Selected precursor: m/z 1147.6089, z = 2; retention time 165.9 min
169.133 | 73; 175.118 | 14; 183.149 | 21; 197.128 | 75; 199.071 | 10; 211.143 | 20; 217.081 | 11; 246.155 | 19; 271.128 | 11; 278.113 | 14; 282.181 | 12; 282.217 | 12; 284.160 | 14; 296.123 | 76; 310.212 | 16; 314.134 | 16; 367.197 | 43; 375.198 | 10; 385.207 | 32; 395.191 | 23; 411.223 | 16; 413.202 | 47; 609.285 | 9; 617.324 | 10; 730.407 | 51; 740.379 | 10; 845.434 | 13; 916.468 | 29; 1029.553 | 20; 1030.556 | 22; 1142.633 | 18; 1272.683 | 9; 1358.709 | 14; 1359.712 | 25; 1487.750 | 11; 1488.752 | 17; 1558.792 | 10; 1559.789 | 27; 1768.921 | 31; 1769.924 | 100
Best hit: ESPVIPLAESELLADILEEAR (high, 99%)
Elemental formula: C101H168N24O36
Error: -0.9 ppm
Intensity explained: 74%
Taxon: Felis catus
Neutral mass: 2293.203 Da
Ions assigned:
296.123  b3-H2O
197.128  int(PV)
169.133  int(PV-CO)
730.407  y6
413.202  b4
385.207  a4
1768.921  y16
916.468  y8
395.191  b4-H2O
1030.556  y19-H2O 2+
183.149  int(IP-CO)
1029.553  y9
211.143  int(IP)
246.155  y2
1142.633  y10
1488.752  y13 M+1
314.134  b3
411.223  int(PLAE)
310.212  int(PVI)
1358.709  y12
175.118  y1
284.160  int(SPV)
845.434  y7
282.181  int(PLA)
1487.750  y13
217.081  b2
375.198  y3
1558.792  y14
199.071  b2-H2O
617.324  y5

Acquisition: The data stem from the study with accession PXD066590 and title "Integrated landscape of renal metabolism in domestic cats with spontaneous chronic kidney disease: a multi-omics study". The biological source of the sample is Felis catus. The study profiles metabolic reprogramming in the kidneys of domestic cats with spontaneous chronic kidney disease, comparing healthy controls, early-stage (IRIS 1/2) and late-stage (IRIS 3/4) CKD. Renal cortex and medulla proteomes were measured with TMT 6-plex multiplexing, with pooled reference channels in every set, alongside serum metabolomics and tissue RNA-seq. The sample: material: kidney cortex. Protease used: trypsin. MS/MS acquired on Orbitrap Fusion Lumos.